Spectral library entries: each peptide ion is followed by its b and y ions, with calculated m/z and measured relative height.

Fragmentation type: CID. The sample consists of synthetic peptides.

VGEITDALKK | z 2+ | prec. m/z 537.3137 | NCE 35
157.097 6.0% b2
275.208 6.0% y2
286.140 32.0% b3
287.682 1.0% y5 2+
388.292 5.0% y3
394.747 7.0% y7 2+
399.224 10.0% b4
459.329 59.0% y4
464.261 1.0% b9 2+
487.779 100.0% y9 2+
500.271 2.0% b5
574.356 19.0% y5
615.298 14.0% b6
675.404 79.0% y6
686.336 4.0% b7
788.488 40.0% y7
799.420 10.0% b8
917.530 10.0% y8
927.515 7.0% b9
974.552 15.0% y9

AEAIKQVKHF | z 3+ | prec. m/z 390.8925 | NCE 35
166.086 5.0% y1
201.087 17.0% b2
272.124 3.0% b3
303.145 5.0% y2
321.184 1.0% b6 2+
385.208 3.0% b4
393.735 3.0% y6 2+
431.240 1.0% y3
450.277 13.0% y7 2+
485.795 100.0% y8 2+
503.296 5.0% b9 2+
513.303 3.0% b5
550.317 18.0% y9 2+
658.367 1.0% y5

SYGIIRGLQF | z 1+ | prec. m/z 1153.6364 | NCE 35
421.208 14.0% b4
534.292 9.0% b5
620.352 17.0% y5
690.393 92.0% b6
733.436 10.0% y6
747.415 13.0% b7
846.520 7.0% y7
860.499 26.0% b8
903.541 19.0% y8
988.557 100.0% b9
1066.604 7.0% y9

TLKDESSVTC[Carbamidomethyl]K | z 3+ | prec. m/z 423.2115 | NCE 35
204.599 1.0% y3 2+
215.139 14.0% b2
254.133 16.0% y4 2+
294.155 3.0% b5 2+
297.649 18.0% y5 2+
307.143 4.0% y2
337.671 20.0% b6 2+
341.165 5.0% y6 2+
343.234 2.0% b3
381.187 12.0% b7 2+
405.687 19.0% y7 2+
408.191 91.0% y3
430.722 5.0% b8 2+
458.261 2.0% b4
463.200 1.0% y8 2+
481.245 2.0% b9 2+
507.260 42.0% y4
527.248 100.0% y9 2+
583.790 8.0% y10 2+
587.304 6.0% b5
594.292 20.0% y5
674.336 13.0% b6
681.324 1.0% y6
761.368 15.0% b7

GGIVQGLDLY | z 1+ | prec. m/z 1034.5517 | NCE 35
327.203 2.0% b4
410.192 1.0% y3
455.261 4.0% b5
512.283 2.0% b6
523.276 2.0% y4
580.298 5.0% y5
625.367 15.0% b7
708.356 18.0% y6
740.394 23.0% b8
807.425 8.0% y7
853.478 100.0% b9

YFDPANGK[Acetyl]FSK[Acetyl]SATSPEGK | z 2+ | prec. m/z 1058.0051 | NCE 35
426.166 2.0% b3
430.230 15.0% y4
517.262 10.0% y5
594.256 2.0% b5
618.309 8.0% y6
689.346 6.0% y7
708.299 4.0% b6
761.381 2.0% y14 2+
765.320 2.0% b7
776.378 17.0% y8
845.426 100.0% y16 2+
902.939 20.0% y17 2+
935.426 10.0% b8
946.484 5.0% y9
976.473 1.0% y18 2+
1033.516 18.0% y10
1082.494 5.0% b9
1169.526 3.0% b10
1180.584 19.0% y11
1339.632 7.0% b11
1350.690 4.0% y12
1407.711 13.0% y13
1426.664 3.0% b12
1497.701 3.0% b13
1521.754 7.0% y14
1598.749 4.0% b14
1685.781 5.0% b15
1689.844 2.0% y16
1911.876 1.0% b17

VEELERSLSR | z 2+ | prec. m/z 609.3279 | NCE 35
175.119 4.0% y1
229.118 10.0% b2
262.151 4.0% y2
309.688 21.0% y5 2+
358.161 8.0% b3
374.209 1.0% y6 2+
375.235 4.0% y3
422.214 2.0% b7 2+
430.751 35.0% y7 2+
462.267 22.0% y4
471.245 3.0% b4
495.272 100.0% y8 2+
559.794 7.0% y9 2+
600.288 54.0% b5
618.368 5.0% y5
756.389 7.0% b6
843.421 17.0% b7
956.505 9.0% b8
1043.537 20.0% b9

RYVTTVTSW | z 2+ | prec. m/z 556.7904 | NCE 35
205.097 53.0% y1
292.129 50.0% y2
320.172 1.0% b2
393.177 45.0% y3
411.229 3.0% b7 2+
419.240 11.0% b3
454.745 6.0% b8 2+
492.245 17.0% y4
520.288 10.0% b4
593.293 8.0% y5
621.336 12.0% b5
694.341 11.0% y6
720.404 76.0% b6
793.409 2.0% y7
821.452 65.0% b7
908.484 100.0% b8

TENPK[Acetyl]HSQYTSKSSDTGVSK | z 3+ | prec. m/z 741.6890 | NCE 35
231.098 7.0% b2
234.145 4.0% y2
333.213 3.0% y3
345.140 3.0% b3
347.174 1.0% y7 2+
390.235 3.0% y4
454.738 2.0% y9 2+
482.728 3.0% b8 2+
491.282 35.0% y5
498.254 4.0% y10 2+
548.778 7.0% y11 2+
564.259 4.0% b9 2+
606.309 8.0% y6
612.299 4.0% b5
614.783 7.0% b10 2+
630.309 3.0% y12 2+
658.299 3.0% b11 2+
693.341 29.0% y7
694.339 5.0% y13 2+
722.347 9.0% b12 2+
749.358 2.0% b6
765.863 4.0% b13 2+
780.373 24.0% y8
806.384 28.0% y15 2+
809.379 2.0% b14 2+
836.390 4.0% b7
866.892 47.0% b15 2+
891.437 13.0% y16 2+
908.468 6.0% y9
917.416 2.0% b16 2+
939.963 100.0% y17 2+
964.448 6.0% b8
995.500 13.0% y10
996.985 29.0% y18 2+
1038.977 10.0% b19 2+
1096.548 5.0% y11
1127.512 8.0% b9
1228.559 5.0% b10
1259.611 1.0% y12
1315.591 3.0% b11
1387.670 1.0% y13

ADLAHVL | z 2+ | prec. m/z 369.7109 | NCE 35
132.102 3.0% y1
187.071 43.0% b2
231.170 3.0% y2
276.679 14.0% y5 2+
300.155 18.0% b3
304.164 2.0% b6 2+
334.192 2.0% y6 2+
439.266 48.0% y4
508.251 2.0% b5
552.350 100.0% y5
607.320 7.0% b6
667.377 8.0% y6

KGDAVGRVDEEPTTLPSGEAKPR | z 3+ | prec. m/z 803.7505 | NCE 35
272.172 2.0% y2
301.151 1.0% b3
400.267 1.0% y3
421.230 8.0% y8 2+
449.741 3.0% b9 2+
471.256 6.0% b5
477.772 3.0% y9 2+
514.262 2.0% b10 2+
528.278 2.0% b6
578.820 8.0% y11 2+
600.346 2.0% y5
627.310 10.0% b12 2+
657.368 3.0% y6
677.833 5.0% b13 2+
691.867 2.0% y13 2+
728.357 16.0% b14 2+
744.400 7.0% y7
756.389 4.0% y14 2+
783.447 4.0% b8
784.899 67.0% b15 2+
833.426 1.0% b16 2+
841.453 100.0% y8
876.942 1.0% b17 2+
898.474 4.0% b9
954.537 7.0% y9
969.974 8.0% b19 2+
1005.492 1.0% b20 2+
1019.532 2.0% y19 2+
1027.517 3.0% b10
1055.584 16.0% y10
1069.540 3.0% b21 2+
1141.075 12.0% y22 2+
1156.559 10.0% b11
1253.612 5.0% b12
1511.770 1.0% y14
1568.792 3.0% b15